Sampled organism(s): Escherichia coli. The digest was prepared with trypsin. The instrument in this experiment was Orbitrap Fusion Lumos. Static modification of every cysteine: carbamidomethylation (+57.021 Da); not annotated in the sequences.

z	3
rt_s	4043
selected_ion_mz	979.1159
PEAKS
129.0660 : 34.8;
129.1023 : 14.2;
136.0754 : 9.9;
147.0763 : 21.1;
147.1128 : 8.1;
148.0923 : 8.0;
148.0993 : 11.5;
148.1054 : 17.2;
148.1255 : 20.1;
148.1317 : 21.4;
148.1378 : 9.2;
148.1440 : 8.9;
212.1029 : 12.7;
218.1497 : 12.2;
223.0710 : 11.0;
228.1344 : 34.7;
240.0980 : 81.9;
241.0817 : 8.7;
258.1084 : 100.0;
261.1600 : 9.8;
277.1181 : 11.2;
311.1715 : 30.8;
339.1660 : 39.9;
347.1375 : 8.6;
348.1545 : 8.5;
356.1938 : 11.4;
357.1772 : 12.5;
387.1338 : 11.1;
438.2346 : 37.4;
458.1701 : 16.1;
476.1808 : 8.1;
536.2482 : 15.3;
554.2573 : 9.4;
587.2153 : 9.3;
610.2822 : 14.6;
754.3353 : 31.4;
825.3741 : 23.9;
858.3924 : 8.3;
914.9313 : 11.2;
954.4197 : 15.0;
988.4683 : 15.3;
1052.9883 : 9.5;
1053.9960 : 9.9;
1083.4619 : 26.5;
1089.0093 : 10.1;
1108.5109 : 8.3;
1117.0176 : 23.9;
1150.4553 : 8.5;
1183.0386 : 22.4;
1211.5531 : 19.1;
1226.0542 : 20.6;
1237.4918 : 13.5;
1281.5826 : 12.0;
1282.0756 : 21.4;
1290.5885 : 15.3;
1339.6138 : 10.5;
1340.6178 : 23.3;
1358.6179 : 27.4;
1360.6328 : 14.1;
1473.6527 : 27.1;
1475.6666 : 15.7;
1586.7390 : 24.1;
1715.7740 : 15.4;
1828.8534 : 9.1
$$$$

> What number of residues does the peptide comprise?
It has 27 residues.

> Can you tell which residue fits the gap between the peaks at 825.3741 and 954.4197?
The match is glutamate (E): gap 129.0456, residue mass 129.0426.

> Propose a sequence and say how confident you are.
EQVQSMGAEFLELDFKEEAGSGDGYAK (0.99)

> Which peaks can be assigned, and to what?
  129.0660 GA internal
  129.1023 y1-18
  136.0754 imm(Y)
  147.1128 y1
  218.1497 y2
  228.1344 QV internal
  240.0980 b2-18
  241.0817 b2-17
  258.1084 b2
  261.1600 FL internal
  277.1181 EF internal
  339.1660 b3-18
  347.1375 QSM internal
  348.1545 AEF internal
  356.1938 QVQ internal
  357.1772 b3
  438.2346 y4
  554.2573 b5-18
  610.2822 y6
  754.3353 y8
  825.3741 y9
  858.3924 y16^2+
  914.9313 y17^2+
  954.4197 y10
  988.4683 y18^2+
  1052.9883 y19^2+
  1083.4619 y11
  1108.5109 y21-17^2+
  1117.0176 y21^2+
  1183.0386 b22-18^2+
  1211.5531 y12
  1226.0542 y23^2+
  1339.6138 y25^2+
  1340.6178 y13-18
  1358.6179 y13
  1473.6527 y14
  1586.7390 y15
  1715.7740 y16
  1828.8534 y17

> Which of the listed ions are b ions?
b2 and b3.

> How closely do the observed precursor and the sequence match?
Calculation gives m/z 979.1149, hence an error of +1.0 ppm.